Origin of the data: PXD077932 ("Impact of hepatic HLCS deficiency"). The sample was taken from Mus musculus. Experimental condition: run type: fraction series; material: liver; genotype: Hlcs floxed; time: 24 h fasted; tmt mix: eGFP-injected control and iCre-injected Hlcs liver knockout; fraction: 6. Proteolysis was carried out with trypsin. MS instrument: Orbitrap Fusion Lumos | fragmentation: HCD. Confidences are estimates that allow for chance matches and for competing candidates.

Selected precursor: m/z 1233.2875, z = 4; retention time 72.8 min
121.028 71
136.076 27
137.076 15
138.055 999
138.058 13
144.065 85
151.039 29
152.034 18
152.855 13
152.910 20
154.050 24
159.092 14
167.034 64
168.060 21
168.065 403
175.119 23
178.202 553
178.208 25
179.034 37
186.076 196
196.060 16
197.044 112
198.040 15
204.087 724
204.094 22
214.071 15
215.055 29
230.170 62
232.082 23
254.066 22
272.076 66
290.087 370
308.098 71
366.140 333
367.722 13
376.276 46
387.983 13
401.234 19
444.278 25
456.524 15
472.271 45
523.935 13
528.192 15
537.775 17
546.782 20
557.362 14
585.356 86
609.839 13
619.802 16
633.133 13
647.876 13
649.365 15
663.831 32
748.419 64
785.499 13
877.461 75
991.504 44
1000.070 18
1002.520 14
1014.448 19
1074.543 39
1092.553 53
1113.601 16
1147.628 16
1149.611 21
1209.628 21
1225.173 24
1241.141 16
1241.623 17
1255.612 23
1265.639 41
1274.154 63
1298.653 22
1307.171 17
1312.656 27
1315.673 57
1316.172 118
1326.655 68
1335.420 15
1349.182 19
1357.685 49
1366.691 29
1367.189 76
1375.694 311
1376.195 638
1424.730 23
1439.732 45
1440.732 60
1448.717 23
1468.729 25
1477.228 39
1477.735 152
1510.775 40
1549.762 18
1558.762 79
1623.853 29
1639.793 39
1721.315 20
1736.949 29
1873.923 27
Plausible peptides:
#1 (tmt)-GNALYENTYALAILSNYGTN(HexNAc4Hex5Fuc1NeuGc2)R [0.90]
Formula: C200[13C]4H322N35[15N]O103
Precursor mass error: +0.8 ppm
From protein: Epidermal growth factor receptor (Egfr, Q01279)
Location: 109-129
Species: Mus musculus
Neutral mass: 4929.121 Da
Residues whose order the peaks leave open: G1-N2, S15-N20
Peaks accounted for:
136.08 imm. Y
138.06 HexNAc fragment
144.07 HexNAc fragment
168.07 HexNAc-2H2O
175.12 y1
186.08 HexNAc-H2O
204.09 HexNAc
230.17 whole tag
290.09 NeuGc-H2O
308.10 NeuGc
366.14 HexHexNAc
401.23 b2
444.28 a3
472.27 b3
528.19 Hex2HexNAc
557.36 a4
585.36 b4
748.42 b5
877.46 b6
991.50 b7
1074.54 b8-H2O
1092.55 b8
1255.61 b9
1274.15 Y0 2+
1298.65 a10
1326.66 b10
1375.69 Y1 2+
1376.20 Y1 2+ 13C
1439.73 b11
1440.73 b11 13C
1448.72 Y1+Fuc 2+
1477.23 Y2 2+
1510.78 b12
1623.85 b13
1736.95 b14